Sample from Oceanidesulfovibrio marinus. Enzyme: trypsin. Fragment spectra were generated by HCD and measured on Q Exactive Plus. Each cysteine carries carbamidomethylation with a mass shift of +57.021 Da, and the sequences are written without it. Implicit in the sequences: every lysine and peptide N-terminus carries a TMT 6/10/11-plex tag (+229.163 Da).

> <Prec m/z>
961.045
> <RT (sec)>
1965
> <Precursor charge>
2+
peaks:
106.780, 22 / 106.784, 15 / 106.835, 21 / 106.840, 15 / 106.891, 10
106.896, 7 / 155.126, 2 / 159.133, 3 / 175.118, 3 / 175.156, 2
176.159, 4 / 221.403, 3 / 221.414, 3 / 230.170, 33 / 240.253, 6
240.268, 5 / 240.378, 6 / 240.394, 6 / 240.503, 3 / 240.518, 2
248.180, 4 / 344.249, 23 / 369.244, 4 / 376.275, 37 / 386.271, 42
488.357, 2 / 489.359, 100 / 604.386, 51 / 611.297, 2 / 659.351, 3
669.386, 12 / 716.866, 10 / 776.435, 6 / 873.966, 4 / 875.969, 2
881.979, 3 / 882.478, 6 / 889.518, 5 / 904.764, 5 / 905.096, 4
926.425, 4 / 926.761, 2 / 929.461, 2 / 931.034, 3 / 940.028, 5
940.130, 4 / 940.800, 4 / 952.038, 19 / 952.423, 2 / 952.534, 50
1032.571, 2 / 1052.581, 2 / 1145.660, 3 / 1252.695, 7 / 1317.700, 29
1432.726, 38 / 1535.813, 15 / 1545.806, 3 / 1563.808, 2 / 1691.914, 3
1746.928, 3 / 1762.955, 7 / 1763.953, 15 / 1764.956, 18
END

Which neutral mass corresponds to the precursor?
1920.075 Da, from (m/z − 1.00728) × 2.

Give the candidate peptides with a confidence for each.
RPGESLYLGDDIK
Match probability: 99%
Competing matches: none in contention

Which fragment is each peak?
[(230.170, "whole tag"), (376.275, "y1"), (386.271, "b1"), (489.359, "y2"), (604.386, "y3"), (659.351, "b10++"), (669.386, "b4"), (716.866, "b11++"), (776.435, "y5"), (889.518, "y6"), (952.038, "parent-H2O++"), (952.534, "parent-NH3++"), (1032.571, "b7"), (1052.581, "y7"), (1145.660, "b8"), (1252.695, "y9"), (1317.700, "b10"), (1432.726, "b11"), (1535.813, "y12"), (1545.806, "b12")]